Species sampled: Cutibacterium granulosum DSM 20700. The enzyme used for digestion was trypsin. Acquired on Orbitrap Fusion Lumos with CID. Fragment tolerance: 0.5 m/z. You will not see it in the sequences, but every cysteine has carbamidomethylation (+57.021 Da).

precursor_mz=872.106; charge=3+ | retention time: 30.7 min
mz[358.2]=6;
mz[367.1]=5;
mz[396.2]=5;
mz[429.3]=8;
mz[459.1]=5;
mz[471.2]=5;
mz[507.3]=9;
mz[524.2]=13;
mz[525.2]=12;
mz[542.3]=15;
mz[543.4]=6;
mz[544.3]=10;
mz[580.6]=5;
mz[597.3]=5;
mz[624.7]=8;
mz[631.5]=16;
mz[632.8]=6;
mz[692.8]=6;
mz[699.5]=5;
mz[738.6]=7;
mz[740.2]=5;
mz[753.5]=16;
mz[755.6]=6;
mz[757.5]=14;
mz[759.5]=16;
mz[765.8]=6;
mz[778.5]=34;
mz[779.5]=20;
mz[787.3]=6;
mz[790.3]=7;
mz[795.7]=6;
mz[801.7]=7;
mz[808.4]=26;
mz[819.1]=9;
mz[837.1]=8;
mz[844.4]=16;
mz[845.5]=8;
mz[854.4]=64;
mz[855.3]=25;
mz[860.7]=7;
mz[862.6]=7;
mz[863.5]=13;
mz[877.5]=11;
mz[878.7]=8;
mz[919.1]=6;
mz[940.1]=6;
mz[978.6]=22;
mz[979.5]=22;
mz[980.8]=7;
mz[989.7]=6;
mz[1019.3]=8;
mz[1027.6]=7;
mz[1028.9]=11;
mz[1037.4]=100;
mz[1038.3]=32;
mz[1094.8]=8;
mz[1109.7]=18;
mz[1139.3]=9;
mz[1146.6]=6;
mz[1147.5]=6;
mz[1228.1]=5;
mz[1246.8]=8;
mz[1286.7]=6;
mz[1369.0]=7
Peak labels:
544.3	y5
631.5	y6 +S
778.5	y7 +F
877.5	y8 +V
978.6	y9 +T
1109.7	y10 +M
1246.8	y11 +H
759.5	y14(2+) +GTI
940.1	y17(2+) +HSH
1037.4	y19(2+) +PP
542.3	b6
1369.0	b14
753.5	b15(2+) +H
919.1	b18(2+) +MTV
358.2	y3-H2O
524.2	b6-H2O
819.1	b16(2+) or y15-H2O(2+)
543.4	b6 M+1
779.5	y7 M+1
878.7	y8 M+1
ID: AAASQLPPHSHGTIHMTVFSPASNR
Probability: 90%
Mods: none | Chemical formula: C113H176N36O34S | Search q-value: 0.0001 | Protein: Uncharacterized protein (H641_05128, U1GJ41) | Organism: Cutibacterium granulosum | Measured neutral mass: 2613.296 Da | Residues whose order the peaks leave open: A1-L6, H9-H11, G12-I14, P21-R25